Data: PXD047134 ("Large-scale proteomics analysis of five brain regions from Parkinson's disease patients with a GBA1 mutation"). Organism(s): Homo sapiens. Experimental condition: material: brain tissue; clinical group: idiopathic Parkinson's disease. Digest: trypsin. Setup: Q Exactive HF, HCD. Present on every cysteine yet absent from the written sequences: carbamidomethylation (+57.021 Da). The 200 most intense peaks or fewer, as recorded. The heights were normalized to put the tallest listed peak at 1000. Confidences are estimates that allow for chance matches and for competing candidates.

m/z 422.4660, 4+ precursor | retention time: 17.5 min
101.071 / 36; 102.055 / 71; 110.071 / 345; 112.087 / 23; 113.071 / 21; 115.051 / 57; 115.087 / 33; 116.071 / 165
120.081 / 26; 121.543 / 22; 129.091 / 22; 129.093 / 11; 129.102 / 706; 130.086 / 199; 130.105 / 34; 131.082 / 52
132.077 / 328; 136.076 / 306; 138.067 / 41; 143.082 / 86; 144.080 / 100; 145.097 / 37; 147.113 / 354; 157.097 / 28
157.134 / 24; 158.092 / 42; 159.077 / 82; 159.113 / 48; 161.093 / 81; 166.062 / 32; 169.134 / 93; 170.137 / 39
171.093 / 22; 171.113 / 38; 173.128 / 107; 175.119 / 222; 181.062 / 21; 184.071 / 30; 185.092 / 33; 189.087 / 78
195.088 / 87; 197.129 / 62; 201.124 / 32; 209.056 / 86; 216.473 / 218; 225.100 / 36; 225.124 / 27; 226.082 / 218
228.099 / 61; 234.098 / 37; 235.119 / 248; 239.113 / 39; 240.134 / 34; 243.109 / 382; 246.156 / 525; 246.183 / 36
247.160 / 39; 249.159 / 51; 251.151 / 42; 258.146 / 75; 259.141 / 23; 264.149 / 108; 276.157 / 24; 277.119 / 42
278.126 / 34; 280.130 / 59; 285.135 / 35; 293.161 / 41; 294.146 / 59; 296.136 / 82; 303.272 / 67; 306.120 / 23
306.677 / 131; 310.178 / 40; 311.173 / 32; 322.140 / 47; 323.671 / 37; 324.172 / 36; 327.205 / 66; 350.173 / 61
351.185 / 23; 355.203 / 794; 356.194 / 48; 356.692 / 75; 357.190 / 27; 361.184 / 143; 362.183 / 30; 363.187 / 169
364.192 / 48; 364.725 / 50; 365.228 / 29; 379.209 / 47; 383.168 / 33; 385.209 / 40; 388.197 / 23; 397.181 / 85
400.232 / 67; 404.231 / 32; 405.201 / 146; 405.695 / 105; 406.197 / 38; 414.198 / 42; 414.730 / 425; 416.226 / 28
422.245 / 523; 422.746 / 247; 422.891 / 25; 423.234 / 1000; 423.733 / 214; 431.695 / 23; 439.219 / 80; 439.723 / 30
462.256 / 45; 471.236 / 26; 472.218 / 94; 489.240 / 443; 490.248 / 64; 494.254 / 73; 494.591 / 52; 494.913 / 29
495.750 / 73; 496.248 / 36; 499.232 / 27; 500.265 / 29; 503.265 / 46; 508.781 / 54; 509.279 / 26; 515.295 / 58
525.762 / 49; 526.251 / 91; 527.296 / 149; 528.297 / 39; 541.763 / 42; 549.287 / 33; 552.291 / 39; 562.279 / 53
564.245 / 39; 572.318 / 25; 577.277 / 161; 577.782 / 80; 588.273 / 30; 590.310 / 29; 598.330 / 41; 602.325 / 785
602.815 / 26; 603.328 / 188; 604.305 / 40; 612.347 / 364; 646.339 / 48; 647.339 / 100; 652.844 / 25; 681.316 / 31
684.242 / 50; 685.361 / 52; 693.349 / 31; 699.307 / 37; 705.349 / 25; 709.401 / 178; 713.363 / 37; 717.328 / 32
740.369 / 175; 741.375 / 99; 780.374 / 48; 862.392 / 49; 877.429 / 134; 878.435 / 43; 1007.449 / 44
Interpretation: STGHTPTKPSGSSVSEK - highly likely, 90%
Modifications: none
Molecular formula: C69H115N21O28
Calculated mass: 1685.8220 Da
Precursor mass error: +7.6 ppm
Matched intensity: 21%
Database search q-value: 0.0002
From protein: Nuclear receptor coactivator 7 (NCOA7, Q8NI08)
Residues: 354-370
Observed mass: 1685.835 Da
Stretches of unproven order: S1-T2, G3-H4, T5-T7, G11-S12
Ion assignments:
ion	m/z
imm. E	102.055
imm. H	110.071
y1-H2O	129.102
y1-NH3	130.086
y1-H2O isotope	130.105
y1	147.113
a2	161.093
b2	189.087
b3-H2O	228.099
y2-H2O	258.146
y2	276.157
internal TGH-H2O	278.126
internal TGH	296.136
internal PTK	327.205
y3	363.187
y3 isotope	364.192
b4	383.168
internal TGHT	397.181
y9^2	439.219
y9^2 isotope	439.723
y4	462.256
b15^3	471.236
b10-NH3^2	489.240
y10-H2O^2	494.254
y10^2	503.265
y5	549.287
y13^2	652.844
y7	693.349
y8	780.374
y9	877.429
y9 isotope	878.435